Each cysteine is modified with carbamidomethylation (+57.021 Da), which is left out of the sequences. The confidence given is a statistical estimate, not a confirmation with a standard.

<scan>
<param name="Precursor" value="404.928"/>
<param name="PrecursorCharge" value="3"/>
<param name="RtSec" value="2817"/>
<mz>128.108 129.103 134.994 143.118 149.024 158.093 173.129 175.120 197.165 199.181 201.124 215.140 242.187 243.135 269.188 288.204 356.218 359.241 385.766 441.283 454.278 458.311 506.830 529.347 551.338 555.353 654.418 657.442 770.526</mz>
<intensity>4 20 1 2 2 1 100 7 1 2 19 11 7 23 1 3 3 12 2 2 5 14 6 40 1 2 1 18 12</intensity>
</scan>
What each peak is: 175.120 y1+ | 288.204 y2+ | 359.241 y3+ | 458.311 y4+ | 529.347 y5+ | 657.442 y6+ | 770.526 y7+ | 385.766 y7++ | 506.830 y9++ | 201.124 b2+ | 158.093 y1-NH3+ | 441.283 y4-NH3+ | 173.129 a2+ | 215.140 LE-CO internal | 242.187 IK internal | 243.135 LE internal | 356.218 LLE internal
Best hit: SLLEIKAVALR
Match confidence: very strong, 99%
Modifications: none
Formula: C55H101N15O15
Share of listed intensity explained: 87%
Precursor neutral mass: 1211.762 Da
Residues the ladder does not order: S1-L2, L3-E4

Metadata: Sample source (organism): Homo sapiens. Tandem mass spectra were obtained by HCD.